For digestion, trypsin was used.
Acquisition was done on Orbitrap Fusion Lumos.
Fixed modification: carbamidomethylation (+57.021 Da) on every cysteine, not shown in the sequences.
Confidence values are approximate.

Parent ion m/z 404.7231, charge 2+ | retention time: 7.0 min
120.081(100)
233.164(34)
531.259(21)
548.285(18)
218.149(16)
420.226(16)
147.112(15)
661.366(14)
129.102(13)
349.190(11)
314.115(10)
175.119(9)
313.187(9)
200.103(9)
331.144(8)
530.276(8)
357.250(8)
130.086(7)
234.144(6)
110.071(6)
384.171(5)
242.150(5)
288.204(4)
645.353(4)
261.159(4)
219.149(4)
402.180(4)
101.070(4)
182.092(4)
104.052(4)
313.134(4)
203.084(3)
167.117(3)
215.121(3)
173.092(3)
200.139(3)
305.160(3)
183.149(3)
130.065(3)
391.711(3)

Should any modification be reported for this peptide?
The answer is no.

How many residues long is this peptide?
A total of 7 residues.

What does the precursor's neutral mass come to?
807.432 Da, which is the difference m/z − 1.00728 multiplied by 2.

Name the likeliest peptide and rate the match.
FLQAMAK 99%

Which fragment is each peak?
y1 147.11, y2 218.15, y3 349.19, y4 420.23, y5 548.29, y6 661.37, b2 261.16, y1-18 129.10, y1-17 130.09, y2-18 200.14, y5-17 531.26, a2 233.16, int. QA 200.10, int. AM 203.08, int. LQ 242.15, int. LQA 313.19, int. QAM 331.14, int. QAMA 402.18, imm Q 101.07, imm M 104.05, imm F 120.08

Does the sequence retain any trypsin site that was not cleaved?
No site was missed.